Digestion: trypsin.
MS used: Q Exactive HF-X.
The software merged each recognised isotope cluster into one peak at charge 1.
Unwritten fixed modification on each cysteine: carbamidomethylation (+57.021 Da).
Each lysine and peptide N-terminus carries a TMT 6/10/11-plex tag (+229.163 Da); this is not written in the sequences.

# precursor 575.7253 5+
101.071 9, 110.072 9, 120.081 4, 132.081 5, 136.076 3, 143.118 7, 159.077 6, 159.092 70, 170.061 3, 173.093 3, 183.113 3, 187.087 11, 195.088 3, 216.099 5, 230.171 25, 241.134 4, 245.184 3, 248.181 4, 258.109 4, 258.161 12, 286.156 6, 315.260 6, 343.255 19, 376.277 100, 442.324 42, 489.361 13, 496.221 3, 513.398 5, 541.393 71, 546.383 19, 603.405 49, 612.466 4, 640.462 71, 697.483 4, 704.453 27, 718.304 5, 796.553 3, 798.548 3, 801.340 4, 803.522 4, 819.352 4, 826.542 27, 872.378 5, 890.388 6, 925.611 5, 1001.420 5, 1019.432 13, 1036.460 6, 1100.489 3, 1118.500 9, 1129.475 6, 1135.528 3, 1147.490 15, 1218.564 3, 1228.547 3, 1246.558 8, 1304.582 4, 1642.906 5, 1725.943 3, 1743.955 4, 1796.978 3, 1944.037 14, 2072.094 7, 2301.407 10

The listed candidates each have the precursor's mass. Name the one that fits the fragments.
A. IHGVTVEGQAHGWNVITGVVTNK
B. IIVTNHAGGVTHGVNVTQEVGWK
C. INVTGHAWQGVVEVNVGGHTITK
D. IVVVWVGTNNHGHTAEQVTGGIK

D (IVVVWVGTNNHGHTAEQVTGGIK).

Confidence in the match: secure
Peak assignments: 376.277 (y1 +K), 489.361 (y2 +I), 245.184 (y2++), 546.383 (y3 +G), 603.405 (y4 +G), 704.453 (y5 +T), 803.522 (y6 +V), 343.255 (b1 +I), 442.324 (b2 +V), 541.393 (b3 +V), 640.462 (b4 +V), 826.542 (b5 +W), 925.611 (b6 +V), 1642.906 (b13), 1743.955 (b14 +T), 1944.037 (b16 +AE), 2072.094 (b17 +Q), 1725.943 (b14-H2O), 1796.978 (b15-H2O), 315.260 (a1), 513.398 (a3), 612.466 (a4), 798.548 (a5), 159.077 (internal GT), 173.093 (internal TA), 195.088 (internal HG), 216.099 (internal TN), 258.109 (internal EQ), 258.161 (internal VW-CO), 286.156 (internal VW), 101.071 (Q immonium), 110.072 (H immonium), 159.092 (W immonium), 230.171 (whole tag)